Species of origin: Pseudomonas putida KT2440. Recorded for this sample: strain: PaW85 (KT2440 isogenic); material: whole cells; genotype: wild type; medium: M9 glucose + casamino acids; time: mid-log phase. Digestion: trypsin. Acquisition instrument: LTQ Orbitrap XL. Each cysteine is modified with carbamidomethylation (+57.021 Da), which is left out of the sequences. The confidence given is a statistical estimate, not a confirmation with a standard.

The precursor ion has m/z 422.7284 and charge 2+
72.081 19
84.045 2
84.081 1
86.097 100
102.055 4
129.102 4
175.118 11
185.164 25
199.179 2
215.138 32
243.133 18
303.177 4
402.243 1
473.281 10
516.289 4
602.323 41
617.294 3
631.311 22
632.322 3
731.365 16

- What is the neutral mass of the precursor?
  843.442 Da, found by subtracting 1.00728 from the m/z and multiplying the difference by 2.

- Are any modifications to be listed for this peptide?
  No, none to report.

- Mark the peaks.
  72.081 is imm(V), 84.045 is imm(E-H2O), 86.097 is imm(L/I), 102.055 is imm(E), 175.118 is y1, 215.138 is a2, 243.133 is b2, 303.177 is y2, 402.243 is y3, 473.281 is y4, 602.323 is y5, 731.365 is y6

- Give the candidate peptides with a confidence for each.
  LEEAVQR
Posterior probability: 99%
Competing matches: nothing close

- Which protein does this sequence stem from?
  Aminotransferase (PP_4692, Q88DX6), residues 374 to 380.

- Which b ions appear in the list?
  b2.

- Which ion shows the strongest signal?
  The peak at m/z 86.097 is imm(L/I): the immonium ion of leucine or isoleucine.

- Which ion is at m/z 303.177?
  m/z 303.177 represents y2, namely the last 2 residues (QR), charge 1+.